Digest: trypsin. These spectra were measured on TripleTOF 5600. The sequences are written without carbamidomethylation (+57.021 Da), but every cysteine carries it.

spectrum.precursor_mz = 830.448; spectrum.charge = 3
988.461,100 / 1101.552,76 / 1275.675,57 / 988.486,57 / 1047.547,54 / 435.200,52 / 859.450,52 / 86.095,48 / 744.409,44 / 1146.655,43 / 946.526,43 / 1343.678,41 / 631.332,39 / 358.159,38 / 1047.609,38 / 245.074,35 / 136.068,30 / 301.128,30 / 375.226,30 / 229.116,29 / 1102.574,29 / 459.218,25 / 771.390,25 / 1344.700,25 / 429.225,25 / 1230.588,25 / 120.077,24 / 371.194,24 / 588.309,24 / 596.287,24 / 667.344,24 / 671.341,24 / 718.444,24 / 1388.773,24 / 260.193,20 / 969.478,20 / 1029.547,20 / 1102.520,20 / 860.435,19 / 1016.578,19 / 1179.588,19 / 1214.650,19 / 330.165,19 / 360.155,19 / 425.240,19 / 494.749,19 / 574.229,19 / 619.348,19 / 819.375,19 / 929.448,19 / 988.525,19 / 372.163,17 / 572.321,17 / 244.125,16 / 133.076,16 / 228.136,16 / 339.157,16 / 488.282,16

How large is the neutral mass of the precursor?
Mass (neutral) 2488.322 Da, computed as (m/z − 1.00728) × 3.

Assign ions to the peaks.
988.46 = b8, 1101.55 = b9, 1275.68 = y11, 435.20 = b3, 86.10 = imm. L/I, 744.41 = b6, 1146.66 = y10, 946.53 = y8, 1343.68 = b11, 631.33 = b5, 358.16 = int IDE, 375.23 = y3, 1388.77 = y12, 260.19 = y2, 1029.55 = y9-H2O, 1214.65 = b10, 330.17 = int EVT, 425.24 = int DPVI, 494.75 = b8++, 619.35 = y5

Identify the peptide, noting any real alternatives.
RYDPVIDELLEVTDLVMLDLK
Confidence in the match: very strong

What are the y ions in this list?
y2, y3, y5, y8, y10, y11 and y12.

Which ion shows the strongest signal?
That's b8 at m/z 988.461, in other words the first 8 residues (RYDPVIDE), charge 1+.

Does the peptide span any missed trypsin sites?
The missed-cleavage count is 1, with no cut after R1.

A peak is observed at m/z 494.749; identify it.
Identity of m/z 494.749: b8++ - the first 8 residues (RYDPVIDE), charge 2+.